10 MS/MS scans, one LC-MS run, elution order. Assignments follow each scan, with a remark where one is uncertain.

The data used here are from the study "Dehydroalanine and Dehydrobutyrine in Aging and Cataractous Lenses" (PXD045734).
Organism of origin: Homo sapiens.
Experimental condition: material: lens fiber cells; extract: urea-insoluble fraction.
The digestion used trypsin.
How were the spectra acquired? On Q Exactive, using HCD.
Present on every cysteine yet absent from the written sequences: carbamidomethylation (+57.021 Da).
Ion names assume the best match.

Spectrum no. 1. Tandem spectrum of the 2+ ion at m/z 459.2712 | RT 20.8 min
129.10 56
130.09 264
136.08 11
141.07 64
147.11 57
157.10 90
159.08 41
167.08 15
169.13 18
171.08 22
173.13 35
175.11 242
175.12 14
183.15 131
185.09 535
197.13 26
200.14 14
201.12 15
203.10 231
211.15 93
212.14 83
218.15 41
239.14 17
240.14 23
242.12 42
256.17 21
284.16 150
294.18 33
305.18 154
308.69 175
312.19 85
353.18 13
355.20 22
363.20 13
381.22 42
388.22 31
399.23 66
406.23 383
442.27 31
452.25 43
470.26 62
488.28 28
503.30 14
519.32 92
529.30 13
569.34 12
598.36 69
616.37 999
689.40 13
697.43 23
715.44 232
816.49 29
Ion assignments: nothing assigned
Peptide: no confident match

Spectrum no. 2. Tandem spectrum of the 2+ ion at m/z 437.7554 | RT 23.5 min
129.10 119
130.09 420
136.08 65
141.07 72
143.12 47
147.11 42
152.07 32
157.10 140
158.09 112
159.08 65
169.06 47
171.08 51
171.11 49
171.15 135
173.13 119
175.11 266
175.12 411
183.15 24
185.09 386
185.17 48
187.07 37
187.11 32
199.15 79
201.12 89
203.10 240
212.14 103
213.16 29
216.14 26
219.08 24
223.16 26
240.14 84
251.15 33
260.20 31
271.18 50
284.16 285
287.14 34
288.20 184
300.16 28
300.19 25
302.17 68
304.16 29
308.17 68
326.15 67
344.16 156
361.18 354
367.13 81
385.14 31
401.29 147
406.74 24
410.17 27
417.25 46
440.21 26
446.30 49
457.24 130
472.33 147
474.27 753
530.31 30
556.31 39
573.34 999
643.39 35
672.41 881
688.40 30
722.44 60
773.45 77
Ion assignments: nothing assigned
Peptide: no reliable match

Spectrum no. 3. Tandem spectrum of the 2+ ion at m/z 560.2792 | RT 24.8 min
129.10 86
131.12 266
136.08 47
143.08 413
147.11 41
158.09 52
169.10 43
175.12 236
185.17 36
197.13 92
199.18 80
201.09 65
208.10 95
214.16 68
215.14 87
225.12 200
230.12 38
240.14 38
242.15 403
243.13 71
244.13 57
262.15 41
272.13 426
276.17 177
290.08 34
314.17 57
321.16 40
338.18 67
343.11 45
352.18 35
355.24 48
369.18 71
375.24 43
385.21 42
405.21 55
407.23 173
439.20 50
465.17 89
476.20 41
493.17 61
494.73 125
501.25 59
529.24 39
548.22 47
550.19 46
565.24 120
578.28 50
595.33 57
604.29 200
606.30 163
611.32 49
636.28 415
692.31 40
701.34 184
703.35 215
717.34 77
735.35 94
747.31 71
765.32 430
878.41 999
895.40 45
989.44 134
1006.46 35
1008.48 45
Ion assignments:
m/z 175.12: y1 +R
m/z 276.17: y2 +T
m/z 405.21: y3 +E
m/z 565.24: y4 +C
m/z 636.28: y5 +A
m/z 765.32: y6 +E
m/z 878.41: y7 +L
m/z 242.15: b2 +LQ
m/z 355.24: b3 +L
m/z 158.09: y1-NH3
m/z 548.22: y4-NH3
m/z 747.31: y6-H2O
m/z 989.44: y8-NH3
m/z 494.73: y8-H2O(2+)
m/z 225.12: b2-NH3
m/z 214.16: a2
m/z 201.09: int(EA)
m/z 215.14: int(LE-CO)
m/z 243.13: int(LE)
m/z 290.08: int(CE)
m/z 314.17: int(LEA)
Peptide: LQLEACETR (0.99)

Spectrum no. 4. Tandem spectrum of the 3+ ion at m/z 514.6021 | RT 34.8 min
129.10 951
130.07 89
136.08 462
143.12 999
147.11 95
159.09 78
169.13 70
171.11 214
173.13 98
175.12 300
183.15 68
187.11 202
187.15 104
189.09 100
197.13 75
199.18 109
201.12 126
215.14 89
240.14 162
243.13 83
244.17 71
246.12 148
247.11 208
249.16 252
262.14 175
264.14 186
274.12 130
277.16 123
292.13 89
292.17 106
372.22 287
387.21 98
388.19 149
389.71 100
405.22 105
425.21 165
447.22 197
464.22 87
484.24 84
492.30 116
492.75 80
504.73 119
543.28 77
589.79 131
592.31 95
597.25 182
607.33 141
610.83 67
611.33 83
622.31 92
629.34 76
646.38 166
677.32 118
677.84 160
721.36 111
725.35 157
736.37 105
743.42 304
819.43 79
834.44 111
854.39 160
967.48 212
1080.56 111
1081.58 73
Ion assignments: nothing assigned
Peptide: not identified

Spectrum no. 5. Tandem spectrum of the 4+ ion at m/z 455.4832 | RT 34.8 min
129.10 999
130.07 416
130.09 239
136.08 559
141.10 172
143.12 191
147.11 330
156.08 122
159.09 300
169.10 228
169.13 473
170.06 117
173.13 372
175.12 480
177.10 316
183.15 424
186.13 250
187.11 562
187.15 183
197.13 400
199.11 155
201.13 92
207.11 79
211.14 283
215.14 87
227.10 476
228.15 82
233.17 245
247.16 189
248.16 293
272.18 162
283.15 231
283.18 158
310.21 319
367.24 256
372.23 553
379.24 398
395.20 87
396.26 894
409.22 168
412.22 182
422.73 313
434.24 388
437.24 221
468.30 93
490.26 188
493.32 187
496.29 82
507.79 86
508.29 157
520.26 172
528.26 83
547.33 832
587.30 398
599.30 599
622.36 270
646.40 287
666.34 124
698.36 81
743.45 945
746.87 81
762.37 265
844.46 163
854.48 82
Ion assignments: nothing assigned
Peptide: no peptide assigned
Some peaks fit a peptide that may have been co-isolated: GKPLPEPVLWTK, charge 3, m/z 455.61; its peaks: y1 147.11, b2 186.13, y2 248.16, b3 283.18, b4 396.26, y3 434.24, y4 547.33, y5 646.40

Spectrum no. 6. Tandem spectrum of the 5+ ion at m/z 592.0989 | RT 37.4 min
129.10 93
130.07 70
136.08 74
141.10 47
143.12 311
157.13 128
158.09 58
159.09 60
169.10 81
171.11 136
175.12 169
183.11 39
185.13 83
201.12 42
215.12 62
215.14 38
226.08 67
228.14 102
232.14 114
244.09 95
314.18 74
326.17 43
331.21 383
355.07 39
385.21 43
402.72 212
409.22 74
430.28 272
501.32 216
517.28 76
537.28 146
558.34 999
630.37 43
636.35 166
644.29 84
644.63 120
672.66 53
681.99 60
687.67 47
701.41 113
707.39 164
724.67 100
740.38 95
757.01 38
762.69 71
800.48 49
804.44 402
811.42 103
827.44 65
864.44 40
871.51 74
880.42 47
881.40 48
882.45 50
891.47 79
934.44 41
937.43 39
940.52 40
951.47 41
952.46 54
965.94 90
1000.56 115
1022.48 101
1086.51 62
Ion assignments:
m/z 175.12: y1 +R
m/z 232.14: y2 +G
m/z 331.21: y3 +V
m/z 430.28: y4 +V
m/z 501.32: y5 +A
m/z 558.34: y6 +G
m/z 171.11: b2 +GL
m/z 880.42: b8
m/z 951.47: b9 +A
m/z 965.94: b16(2+)
m/z 644.29: b16(3+)
m/z 1022.48: b17(2+) +L
m/z 681.99: b17(3+)
m/z 1086.51: b18(2+) +Q
m/z 724.67: b18(3+)
m/z 762.69: b19(3+) +N
m/z 158.09: y1-NH3
m/z 215.12: y2-NH3
m/z 314.18: y3-NH3
m/z 934.44: b9-NH3
m/z 143.12: a2
m/z 215.14: int(TL)
m/z 226.08: int(EN-H2O)
m/z 228.14: int(NL)
m/z 244.09: int(EN)
m/z 159.09: Imm-W
m/z 644.63: b16(3+) M+1
Peptide: GLENTLHDAKHWHDM[Oxidation]ELQNLGAVVGR (0.98)

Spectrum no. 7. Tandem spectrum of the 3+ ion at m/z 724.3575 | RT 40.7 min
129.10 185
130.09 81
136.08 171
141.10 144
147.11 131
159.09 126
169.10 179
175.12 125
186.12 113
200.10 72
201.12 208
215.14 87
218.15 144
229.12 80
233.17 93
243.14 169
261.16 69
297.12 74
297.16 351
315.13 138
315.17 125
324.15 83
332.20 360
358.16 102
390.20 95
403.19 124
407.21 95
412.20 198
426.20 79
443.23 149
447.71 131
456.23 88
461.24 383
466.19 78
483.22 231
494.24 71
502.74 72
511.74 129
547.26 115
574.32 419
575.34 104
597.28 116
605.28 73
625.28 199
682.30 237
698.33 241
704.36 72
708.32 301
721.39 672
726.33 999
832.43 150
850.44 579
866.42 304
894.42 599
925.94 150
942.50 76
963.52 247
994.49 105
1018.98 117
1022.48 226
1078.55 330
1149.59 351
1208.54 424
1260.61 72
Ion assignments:
m/z 147.11: y1 +K
m/z 218.15: y2 +A
m/z 332.20: y3 +N
m/z 461.24: y4 +E
m/z 574.32: y5 +L
m/z 721.39: y6 +F
m/z 850.44: y7 +E
m/z 963.52: y8 +L
m/z 1078.55: y9 +D
m/z 1149.59: y10 +A
m/z 407.21: b3 +SYR
m/z 494.24: b4 +S
m/z 625.28: b5 +M
m/z 726.33: b6 +T
m/z 412.20: b7(2+) +P
m/z 894.42: b8 +A
m/z 447.71: b8(2+)
m/z 1022.48: b9 +Q
m/z 511.74: b9(2+)
m/z 547.26: b10(2+) +A
m/z 1208.54: b11 +D
m/z 129.10: y1-H2O
m/z 130.09: y1-NH3
m/z 201.12: y2-NH3
m/z 315.17: y3-NH3
m/z 443.23: y4-H2O
m/z 704.36: y6-NH3
m/z 832.43: y7-H2O
m/z 1260.61: y11-NH3
m/z 708.32: b6-H2O
m/z 403.19: b7-H2O(2+)
m/z 502.74: b9-H2O(2+)
m/z 597.28: a5
m/z 698.33: a6
m/z 866.42: a8
m/z 994.49: a9
m/z 141.10: int(PA-CO)
m/z 169.10: int(PA)
m/z 200.10: int(AQ)
m/z 215.14: int(LE-CO)
m/z 229.12: int(DL)
m/z 233.17: int(FL-CO)
m/z 243.14: int(LE)
m/z 261.16: int(FL)
m/z 297.16: int(PAQ)
m/z 315.13: int(QAD)
m/z 358.16: int(DLE)
m/z 390.20: int(LEF)
m/z 483.22: int(PAQAD)
m/z 136.08: Imm-Y
Peptide: SYRSMTPAQADLEFLENAK (0.99)

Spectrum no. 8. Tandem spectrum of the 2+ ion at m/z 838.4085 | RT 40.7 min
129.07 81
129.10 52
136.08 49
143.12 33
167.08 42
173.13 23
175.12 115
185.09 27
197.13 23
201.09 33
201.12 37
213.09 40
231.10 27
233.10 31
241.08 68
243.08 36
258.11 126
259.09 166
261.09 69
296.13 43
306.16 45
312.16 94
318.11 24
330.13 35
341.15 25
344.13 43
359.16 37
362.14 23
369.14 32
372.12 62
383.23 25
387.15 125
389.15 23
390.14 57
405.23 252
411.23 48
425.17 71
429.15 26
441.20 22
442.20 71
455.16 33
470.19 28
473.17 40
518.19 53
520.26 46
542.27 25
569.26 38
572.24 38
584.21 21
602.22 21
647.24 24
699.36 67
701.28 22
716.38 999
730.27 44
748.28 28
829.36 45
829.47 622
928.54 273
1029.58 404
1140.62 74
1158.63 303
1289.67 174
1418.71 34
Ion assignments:
m/z 175.12: y1 +R
m/z 306.16: y2 +M
m/z 405.23: y3 +V
m/z 520.26: y4 +D
m/z 716.38: y6 +PV
m/z 829.47: y7 +I
m/z 928.54: y8 +V
m/z 1029.58: y9 +T
m/z 1158.63: y10 +E
m/z 1289.67: y11 +M
m/z 1418.71: y12 +E
m/z 129.07: b2 +GA
m/z 258.11: b3 +E
m/z 387.15: b4 +E
m/z 518.19: b5 +M
m/z 647.24: b6 +E
m/z 748.28: b7 +T
m/z 699.36: y6-NH3
m/z 1140.62: y10-H2O
m/z 369.14: b4-H2O
m/z 730.27: b7-H2O
m/z 359.16: a4
m/z 173.13: int(TV-CO)
m/z 197.13: int(PV)
m/z 201.09: int(AE)
m/z 201.12: int(TV)
m/z 213.09: int(ET-H2O)
m/z 231.10: int(ET)
m/z 233.10: int(EM-CO)
m/z 241.08: int(EE-H2O)
m/z 243.08: int(EM-H2O)
m/z 259.09: int(EE)
m/z 261.09: int(EM)
m/z 312.16: int(PVD)
m/z 330.13: int(AEE)
m/z 344.13: int(MET-H2O)
m/z 362.14: int(MET)
m/z 372.12: int(EEM-H2O)
m/z 390.14: int(EEM)
m/z 411.23: int(PVDV)
m/z 542.27: int(PVDVM)
Peptide: GAEEMETVIPVDVMR (0.99)

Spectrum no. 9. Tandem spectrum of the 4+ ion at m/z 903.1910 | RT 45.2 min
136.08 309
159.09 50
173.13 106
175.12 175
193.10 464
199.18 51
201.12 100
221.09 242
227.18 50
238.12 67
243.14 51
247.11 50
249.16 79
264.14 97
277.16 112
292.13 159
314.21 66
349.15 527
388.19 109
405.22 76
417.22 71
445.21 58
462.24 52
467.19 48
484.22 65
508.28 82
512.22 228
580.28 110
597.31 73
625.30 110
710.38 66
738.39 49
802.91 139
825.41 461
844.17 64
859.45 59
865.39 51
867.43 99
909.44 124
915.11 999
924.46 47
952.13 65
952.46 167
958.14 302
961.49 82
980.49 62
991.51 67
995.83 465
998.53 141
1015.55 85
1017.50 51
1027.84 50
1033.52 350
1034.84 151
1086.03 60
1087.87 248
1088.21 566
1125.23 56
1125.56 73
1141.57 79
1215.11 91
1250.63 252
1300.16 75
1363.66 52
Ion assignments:
m/z 175.12: y1 +R
m/z 1015.55: y8
m/z 508.28: y8(2+)
m/z 802.91: y13(2+)
m/z 924.46: y15(2+) +NE
m/z 1017.50: y16(2+) +W
m/z 1086.03: y17(2+) +H
m/z 825.41: y19(3+) +FR
m/z 915.11: y22(3+) +PGD
m/z 958.14: y23(3+) +E
m/z 995.83: y24(3+) +L
m/z 1033.52: y25(3+) +L
m/z 1087.87: y26(3+) +Y
m/z 221.09: b2 +GY
m/z 349.15: b3 +Q
m/z 512.22: b4 +Y
m/z 625.30: b5 +L
m/z 738.39: b6 +L
m/z 867.43: b7 +E
m/z 998.53: y8-NH3
m/z 1363.66: y22-NH3(2+)
m/z 193.10: a2
m/z 484.22: a4
m/z 597.31: a5
m/z 173.13: int(SL-CO)
m/z 199.18: int(LL-CO)
m/z 201.12: int(SL)
m/z 227.18: int(LL)
m/z 243.14: int(LE)
m/z 249.16: int(YL-CO)
m/z 264.14: int(YQ-CO)
m/z 277.16: int(YL)
m/z 292.13: int(YQ)
m/z 405.22: int(QYL)
m/z 136.08: Imm-Y
m/z 159.09: Imm-W
m/z 1088.21: y26(3+) M+1
Peptide: GYQYLLEPGDFRHWNEWGAFQPQMQSLRR (0.90)

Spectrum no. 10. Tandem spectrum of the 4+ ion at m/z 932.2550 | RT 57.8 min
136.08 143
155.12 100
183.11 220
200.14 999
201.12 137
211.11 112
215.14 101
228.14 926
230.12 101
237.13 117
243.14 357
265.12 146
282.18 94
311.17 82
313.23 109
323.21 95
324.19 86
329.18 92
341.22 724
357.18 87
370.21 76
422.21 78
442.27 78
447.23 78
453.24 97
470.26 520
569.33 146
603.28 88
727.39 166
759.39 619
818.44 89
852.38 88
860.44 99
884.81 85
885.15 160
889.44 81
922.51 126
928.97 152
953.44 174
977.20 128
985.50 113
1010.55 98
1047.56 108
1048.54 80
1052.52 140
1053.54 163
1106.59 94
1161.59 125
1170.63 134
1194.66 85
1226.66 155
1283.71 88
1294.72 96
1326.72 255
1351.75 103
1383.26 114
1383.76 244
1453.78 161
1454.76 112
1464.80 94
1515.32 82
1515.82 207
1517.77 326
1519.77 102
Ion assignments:
m/z 852.38: y7
m/z 953.44: y8 +T
m/z 1052.52: y9 +V
m/z 1517.77: y14
m/z 759.39: y14(2+)
m/z 860.44: y16(2+) +TT
m/z 928.97: y17(2+) +H
m/z 985.50: y18(2+) +I
m/z 1226.66: y22(2+)
m/z 1326.72: y24(2+) +SI
m/z 884.81: y24(3+)
m/z 1383.26: y25(2+) +I
m/z 922.51: y25(3+)
m/z 1464.80: y26(2+) +Y
m/z 1515.32: y27(2+) +T
m/z 1010.55: y27(3+)
m/z 228.14: b2 +NL
m/z 341.22: b3 +L
m/z 470.26: b4 +E
m/z 569.33: b5 +V
m/z 1161.59: b10
m/z 1515.82: b13 +ILQ
m/z 889.44: y8-CH4SO
m/z 1453.78: y14-CH4SO
m/z 727.39: y14-CH4SO(2+)
m/z 1194.66: y22-CH4SO(2+)
m/z 1294.72: y24-CH4SO(2+)
m/z 211.11: b2-NH3
m/z 323.21: b3-H2O
m/z 324.19: b3-NH3
m/z 453.24: b4-NH3
m/z 200.14: a2
m/z 313.23: a3
m/z 442.27: a4
m/z 183.11: int(IS-H2O)
m/z 201.12: int(IS)
m/z 215.14: int(LE-CO)
m/z 230.12: int(QT)
m/z 237.13: int(TY-CO)
m/z 243.14: int(LE)
m/z 265.12: int(TY)
m/z 311.17: int(VQT-H2O)
m/z 329.18: int(VQT)
m/z 357.18: int(EVQ)
m/z 370.21: int(LQQ)
m/z 136.08: Imm-Y
m/z 885.15: y24(3+) M+1
m/z 1383.76: y25(2+) M+1
Peptide: NLLEVQTYISILQQIIHTTPPASIVTSGM[Oxidation]REEK (0.99)